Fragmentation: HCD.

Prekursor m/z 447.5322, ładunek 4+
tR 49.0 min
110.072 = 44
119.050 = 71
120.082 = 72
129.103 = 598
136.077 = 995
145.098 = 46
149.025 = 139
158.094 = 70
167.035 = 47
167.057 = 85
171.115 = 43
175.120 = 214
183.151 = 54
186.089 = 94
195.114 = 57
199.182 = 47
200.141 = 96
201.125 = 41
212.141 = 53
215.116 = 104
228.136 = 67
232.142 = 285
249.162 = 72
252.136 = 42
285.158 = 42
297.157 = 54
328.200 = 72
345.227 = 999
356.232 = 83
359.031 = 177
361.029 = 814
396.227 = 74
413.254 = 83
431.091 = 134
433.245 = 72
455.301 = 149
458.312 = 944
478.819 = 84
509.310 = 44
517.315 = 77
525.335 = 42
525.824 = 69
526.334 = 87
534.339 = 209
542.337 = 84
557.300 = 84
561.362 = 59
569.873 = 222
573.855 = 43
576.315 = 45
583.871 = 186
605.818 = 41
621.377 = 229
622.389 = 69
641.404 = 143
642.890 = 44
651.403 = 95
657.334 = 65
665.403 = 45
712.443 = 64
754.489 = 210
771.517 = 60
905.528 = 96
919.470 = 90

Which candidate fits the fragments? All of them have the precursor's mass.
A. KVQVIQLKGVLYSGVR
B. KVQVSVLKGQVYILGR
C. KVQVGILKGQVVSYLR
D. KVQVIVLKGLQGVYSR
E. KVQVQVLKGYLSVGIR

Answer: B

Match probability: 0.99
Ions assigned: 345.227 (y3) | 136.077 (imm. Y) | 458.312 (y4) | 232.142 (y2) | 621.377 (y5) | 175.120 (y1) | 754.489 (b7) | 534.339 (b10 2+) | 583.871 (b11 2+) | 455.301 (b4) | 641.404 (b6) | 215.116 (y2-NH3) | 905.528 (y8) | 200.141 (internal VQ-CO) | 186.089 (internal GQ) | 542.337 (b5) | 413.254 (internal KGQV) | 356.232 (b3) | 517.315 (y9 2+) | 328.200 (y3-NH3) | 158.094 (y1-NH3) | 525.824 (b10-NH3 2+) | 228.136 (internal VQ) | 665.403 (b12 2+) | 573.855 (y10 2+) | 171.115 (internal LG) | 285.158 (internal GQV) | 525.335 (b10-H2O 2+)